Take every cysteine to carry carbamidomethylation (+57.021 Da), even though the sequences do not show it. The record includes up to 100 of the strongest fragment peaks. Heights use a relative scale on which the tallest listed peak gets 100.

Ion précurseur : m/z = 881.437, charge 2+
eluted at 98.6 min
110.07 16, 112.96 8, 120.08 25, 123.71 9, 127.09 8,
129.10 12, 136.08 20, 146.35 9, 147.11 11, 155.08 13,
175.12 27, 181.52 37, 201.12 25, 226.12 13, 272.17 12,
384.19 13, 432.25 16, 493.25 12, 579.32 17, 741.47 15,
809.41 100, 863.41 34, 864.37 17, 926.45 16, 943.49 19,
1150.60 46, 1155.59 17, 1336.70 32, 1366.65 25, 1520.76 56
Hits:
  SGPPSWGTQVWFSLGR	good, 90%
Mods: none
Monoisotopic mass: 1760.8635 Da
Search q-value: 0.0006
Protein match: Uncharacterized protein (TGME49_234230, S8EWV4)
Organism: Toxoplasma gondii
Observed mass: 1760.859 Da
Stretches of unproven order: S1-G2, P4-W6, G7-W11, S13-G15
Fragment ions: y(1) (175.12), y(4) (432.25), y(5) (579.32), y(10) (1150.60), y(13) (1520.76), y(14)++ (809.41), int GP-CO (127.09), int GP (155.08), int SL (201.12), imm F (120.08)

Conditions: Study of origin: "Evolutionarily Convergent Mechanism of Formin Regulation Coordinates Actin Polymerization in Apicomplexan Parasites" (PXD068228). Sample from Toxoplasma gondii ME49. enzyme=trypsin. The spectra were recorded on Orbitrap Eclipse.